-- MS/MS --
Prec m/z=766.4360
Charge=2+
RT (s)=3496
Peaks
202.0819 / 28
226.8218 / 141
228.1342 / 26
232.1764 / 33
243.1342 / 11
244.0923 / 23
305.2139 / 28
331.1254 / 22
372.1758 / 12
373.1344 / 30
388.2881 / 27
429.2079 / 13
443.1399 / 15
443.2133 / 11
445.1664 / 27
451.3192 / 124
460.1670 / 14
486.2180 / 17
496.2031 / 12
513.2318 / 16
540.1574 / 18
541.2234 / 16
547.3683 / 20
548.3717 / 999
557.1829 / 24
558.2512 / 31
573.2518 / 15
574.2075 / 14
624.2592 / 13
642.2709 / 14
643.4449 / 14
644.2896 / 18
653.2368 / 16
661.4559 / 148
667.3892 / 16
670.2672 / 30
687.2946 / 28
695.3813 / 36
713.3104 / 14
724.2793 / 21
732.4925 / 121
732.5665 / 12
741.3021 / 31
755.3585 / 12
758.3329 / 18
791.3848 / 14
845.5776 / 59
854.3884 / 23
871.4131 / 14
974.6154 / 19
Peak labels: 451.32 (y1+ +K[TMTpro]); 548.37 (y2+ +P); 661.46 (y3+ +L); 732.49 (y4+ +A); 845.58 (y5+ +L); 974.62 (y6+ +E); 228.13 (b2+ +IN); 429.21 (b4+ +SN); 558.25 (b5+ +E); 687.29 (b6+ +E); 871.41 (b8+ +LA); 643.44 (y3-H2O+); 541.22 (b5-NH3+); 670.27 (b6-NH3+); 854.39 (b8-NH3+); 202.08 (internal-NS); 243.13 (internal-EL); 244.09 (internal-NE); 331.13 (internal-SNE); 372.18 (internal-EEL); 373.13 (internal-NEE); 443.21 (internal-EELA); 445.17 (internal-NSNE); 460.17 (internal-SNEE); 486.22 (internal-NEEL); 305.21 (tag ion)
Candidate: INSNEELALPK[TMTpro]
ID confidence: 0.99
Modified residues: a TMTpro tag on K11; Elemental formula: C61[13C]7H115N15[15N]2O22; Calculated mass: 1530.8578 Da; Precursor mass error: -0.2 ppm; Neutral mass: 1530.857 Da

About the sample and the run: Digestion enzyme: trypsin. Recorded on Orbitrap Fusion Lumos.